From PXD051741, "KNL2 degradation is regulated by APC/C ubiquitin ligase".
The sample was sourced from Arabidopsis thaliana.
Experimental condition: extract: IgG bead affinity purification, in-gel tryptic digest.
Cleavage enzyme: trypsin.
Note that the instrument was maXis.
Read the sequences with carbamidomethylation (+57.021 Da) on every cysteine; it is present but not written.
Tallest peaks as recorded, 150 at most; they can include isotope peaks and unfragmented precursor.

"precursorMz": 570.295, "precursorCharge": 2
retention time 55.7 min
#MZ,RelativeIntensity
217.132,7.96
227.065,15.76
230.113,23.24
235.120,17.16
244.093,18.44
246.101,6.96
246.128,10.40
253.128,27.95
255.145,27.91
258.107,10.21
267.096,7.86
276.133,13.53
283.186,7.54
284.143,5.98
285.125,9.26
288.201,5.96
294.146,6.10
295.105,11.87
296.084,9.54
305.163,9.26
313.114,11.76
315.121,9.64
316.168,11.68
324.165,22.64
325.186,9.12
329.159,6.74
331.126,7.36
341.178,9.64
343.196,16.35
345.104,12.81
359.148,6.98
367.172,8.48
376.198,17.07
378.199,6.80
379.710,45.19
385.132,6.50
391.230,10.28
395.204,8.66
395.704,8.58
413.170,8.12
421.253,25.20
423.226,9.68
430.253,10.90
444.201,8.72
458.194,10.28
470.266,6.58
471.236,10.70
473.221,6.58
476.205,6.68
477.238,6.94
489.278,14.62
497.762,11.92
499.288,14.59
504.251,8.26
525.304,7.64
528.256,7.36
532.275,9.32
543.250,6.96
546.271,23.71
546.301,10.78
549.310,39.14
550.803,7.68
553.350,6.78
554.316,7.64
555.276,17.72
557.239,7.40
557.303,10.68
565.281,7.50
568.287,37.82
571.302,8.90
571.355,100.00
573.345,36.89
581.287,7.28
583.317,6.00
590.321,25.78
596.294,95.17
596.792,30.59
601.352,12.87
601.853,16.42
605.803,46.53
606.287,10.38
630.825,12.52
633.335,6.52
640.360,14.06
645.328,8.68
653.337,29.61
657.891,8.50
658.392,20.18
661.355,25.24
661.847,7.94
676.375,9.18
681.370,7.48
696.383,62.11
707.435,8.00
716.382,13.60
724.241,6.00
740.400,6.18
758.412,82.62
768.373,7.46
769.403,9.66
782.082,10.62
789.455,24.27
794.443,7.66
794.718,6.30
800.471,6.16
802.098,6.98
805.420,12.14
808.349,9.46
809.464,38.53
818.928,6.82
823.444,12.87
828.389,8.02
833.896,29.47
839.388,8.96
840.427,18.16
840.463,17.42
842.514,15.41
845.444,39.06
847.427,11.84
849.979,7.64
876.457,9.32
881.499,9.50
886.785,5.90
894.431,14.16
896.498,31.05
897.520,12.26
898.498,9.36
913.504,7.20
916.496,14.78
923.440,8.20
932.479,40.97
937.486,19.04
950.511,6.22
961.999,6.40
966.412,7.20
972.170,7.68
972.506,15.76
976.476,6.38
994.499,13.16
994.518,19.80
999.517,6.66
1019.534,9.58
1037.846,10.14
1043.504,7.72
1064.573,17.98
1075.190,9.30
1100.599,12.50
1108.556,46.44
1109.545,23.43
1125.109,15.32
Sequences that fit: {"DQSLFQVFR": "fairly confident, 90%"}
Molecular formula: C52H78N14O15
Calculated monoisotopic mass: 1138.5771 Da
Bonds covered: 5 of 8
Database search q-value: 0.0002
Neutral mass: 1138.575 Da
Peaks accounted for: 696.38 [y5], 549.31 [y4], 809.46 [y6], 896.50 [y7], 421.25 [y3], 244.09 [b2], 227.07 [b2-NH3], 313.11 [b3-H2O], 305.16 [y2-NH3], 444.20 [b4], 331.13 [b3]